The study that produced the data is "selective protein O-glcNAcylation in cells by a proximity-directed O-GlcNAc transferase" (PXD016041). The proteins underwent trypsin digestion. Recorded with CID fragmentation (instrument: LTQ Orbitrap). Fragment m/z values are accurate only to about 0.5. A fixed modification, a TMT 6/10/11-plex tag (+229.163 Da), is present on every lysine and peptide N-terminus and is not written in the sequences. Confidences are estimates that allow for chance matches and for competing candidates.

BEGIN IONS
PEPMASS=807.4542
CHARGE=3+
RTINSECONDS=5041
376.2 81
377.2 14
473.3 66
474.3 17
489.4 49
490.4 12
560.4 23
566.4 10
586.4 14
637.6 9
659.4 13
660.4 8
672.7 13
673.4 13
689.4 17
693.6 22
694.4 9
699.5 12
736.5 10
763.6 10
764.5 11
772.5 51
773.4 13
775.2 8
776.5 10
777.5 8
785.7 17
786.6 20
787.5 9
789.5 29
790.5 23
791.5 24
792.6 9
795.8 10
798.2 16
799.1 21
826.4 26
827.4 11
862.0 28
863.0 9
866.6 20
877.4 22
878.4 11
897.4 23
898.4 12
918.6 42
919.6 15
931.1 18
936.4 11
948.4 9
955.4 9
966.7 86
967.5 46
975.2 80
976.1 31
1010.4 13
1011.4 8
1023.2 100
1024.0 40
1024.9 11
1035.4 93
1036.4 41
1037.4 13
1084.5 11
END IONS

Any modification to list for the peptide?
No, none to report.

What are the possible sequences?
ETETVFVPVIQAGMEALK
Certainty: 99%
Not ruled out: none in contention

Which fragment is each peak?
376.2 y1
489.4 y2
560.4 y3
689.4 y4
877.4 y6
948.4 y7
693.6 y11²⁺
789.5 b5
936.4 b6
1035.4 b7
772.5 b12²⁺
931.1 b15²⁺
966.7 b16²⁺
1023.2 b17²⁺
763.6 b12-H2O²⁺
377.2 y1 M+1
490.4 y2 M+1
878.4 y6 M+1
1036.4 b7 M+1

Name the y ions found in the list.
y1, y2, y3, y4, y6, y7 and y11.

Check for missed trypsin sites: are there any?
No site was missed.

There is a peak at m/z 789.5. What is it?
The annotation at m/z 789.5 is b5, which stands for the first 5 residues (ETETV), charge 1+.